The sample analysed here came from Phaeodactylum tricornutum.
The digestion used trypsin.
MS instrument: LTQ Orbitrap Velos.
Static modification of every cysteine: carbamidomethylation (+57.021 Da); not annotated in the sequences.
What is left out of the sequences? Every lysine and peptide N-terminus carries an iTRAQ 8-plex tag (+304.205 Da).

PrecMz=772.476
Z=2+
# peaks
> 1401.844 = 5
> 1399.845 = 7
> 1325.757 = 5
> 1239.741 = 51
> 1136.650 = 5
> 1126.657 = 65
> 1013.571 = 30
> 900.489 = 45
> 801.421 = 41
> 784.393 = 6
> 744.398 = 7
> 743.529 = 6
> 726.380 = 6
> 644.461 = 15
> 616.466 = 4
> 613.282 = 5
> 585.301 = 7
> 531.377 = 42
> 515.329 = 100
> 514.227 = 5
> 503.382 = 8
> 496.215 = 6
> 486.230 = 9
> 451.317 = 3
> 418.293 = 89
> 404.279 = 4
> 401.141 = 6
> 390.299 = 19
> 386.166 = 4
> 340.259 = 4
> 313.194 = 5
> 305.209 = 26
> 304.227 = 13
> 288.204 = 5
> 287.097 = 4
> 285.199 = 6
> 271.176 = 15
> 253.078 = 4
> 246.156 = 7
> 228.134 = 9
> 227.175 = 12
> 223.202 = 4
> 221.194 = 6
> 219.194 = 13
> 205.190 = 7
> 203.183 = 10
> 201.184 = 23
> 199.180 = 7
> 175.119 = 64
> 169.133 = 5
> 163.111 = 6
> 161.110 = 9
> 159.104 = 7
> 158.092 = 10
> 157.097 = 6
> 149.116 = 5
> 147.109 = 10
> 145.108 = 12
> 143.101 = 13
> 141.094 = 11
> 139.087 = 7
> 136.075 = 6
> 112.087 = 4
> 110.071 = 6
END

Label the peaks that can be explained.
R-17 immonium 112.087 | internal-VG 157.097 | y_1-17 158.092 | y_1 175.119 | internal-LI-28 199.180 | internal-LI 227.175 | internal-GGI 228.134 | y_2-17 271.176 | internal-GGGD 287.097 | y_2 288.204 | a_1 390.299 | b_1 418.293 | a_2 503.382 | y_5 515.329 | b_2 531.377 | a_3 616.466 | b_3 644.461 | y_8-18 726.380 | b_4 743.529 | y_8 744.398 | y_9-17 784.393 | y_9 801.421 | y_10 900.489 | y_11 1013.571 | y_12 1126.657

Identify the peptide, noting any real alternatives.
ILIVGGGDGGILR (secure, 99%)

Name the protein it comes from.
PABS domain-containing protein (PTTT1_LOCUS6965, A0A8J9SPE1), residues 76 to 88.

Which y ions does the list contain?
y1, y2, y5, y8, y9, y10, y11 and y12.

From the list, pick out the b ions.
b1, b2, b3 and b4.

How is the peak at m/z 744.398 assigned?
m/z: 744.398 | Ion: y_8 | Description: the last 8 residues (GGDGGILR), charge 1+